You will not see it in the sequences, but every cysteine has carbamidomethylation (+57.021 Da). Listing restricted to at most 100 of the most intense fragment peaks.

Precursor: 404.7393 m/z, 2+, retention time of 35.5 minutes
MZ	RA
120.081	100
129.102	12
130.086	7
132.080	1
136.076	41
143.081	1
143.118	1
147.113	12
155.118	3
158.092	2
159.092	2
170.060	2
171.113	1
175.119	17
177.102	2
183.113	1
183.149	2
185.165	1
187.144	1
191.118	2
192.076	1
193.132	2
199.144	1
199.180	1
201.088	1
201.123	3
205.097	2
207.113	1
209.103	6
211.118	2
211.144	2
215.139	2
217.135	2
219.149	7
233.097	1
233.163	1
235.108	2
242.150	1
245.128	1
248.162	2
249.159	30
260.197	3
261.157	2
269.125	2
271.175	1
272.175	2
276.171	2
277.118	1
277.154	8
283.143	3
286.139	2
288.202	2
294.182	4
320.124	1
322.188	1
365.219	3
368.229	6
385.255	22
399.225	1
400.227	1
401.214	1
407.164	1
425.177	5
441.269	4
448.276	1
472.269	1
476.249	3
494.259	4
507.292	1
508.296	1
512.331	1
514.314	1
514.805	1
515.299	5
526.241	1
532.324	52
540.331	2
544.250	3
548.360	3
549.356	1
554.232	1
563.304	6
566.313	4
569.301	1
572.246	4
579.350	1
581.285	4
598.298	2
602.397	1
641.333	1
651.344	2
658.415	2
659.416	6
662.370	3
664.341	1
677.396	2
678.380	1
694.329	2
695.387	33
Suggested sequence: IMAKAFK
Chance of being right: 90%
PTMs: none
Chemical formula: C38H65N9O8S
Theoretical neutral mass: 807.4677 Da
Bonds covered: 5 of 6
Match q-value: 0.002
Protein match: CCR4-NOT transcription complex subunit 11 (CNOT11, Q9UKZ1)
Protein positions: 329-335
Taxon: Homo sapiens
Assignments: 120.08 -> imm. F, 695.39 -> y6, 147.11 -> y1, 129.10 -> y1-H2O, 277.15 -> y2-NH3, 130.09 -> y1-NH3, 515.30 -> b5, 294.18 -> y2, 365.22 -> y3, 662.37 -> b6, 217.14 -> a2, 276.17 -> y2-H2O, 245.13 -> b2, 271.18 -> internal AKA
Further peaks fit a co-eluting peptide: AHTDFFEAFK (3+), giving 209.10 -> b2, 425.18 -> b4, 494.26 -> y4, 572.25 -> b5, 641.33 -> y5

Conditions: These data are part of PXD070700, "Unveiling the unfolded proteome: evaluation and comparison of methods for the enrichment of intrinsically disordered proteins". organism=Homo sapiens. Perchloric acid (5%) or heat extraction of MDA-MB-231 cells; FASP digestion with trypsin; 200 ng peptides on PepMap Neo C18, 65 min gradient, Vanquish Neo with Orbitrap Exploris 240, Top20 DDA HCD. The peptides come from proteins digested with trypsin. Which instrument and fragmentation? Orbitrap Exploris 240 and HCD.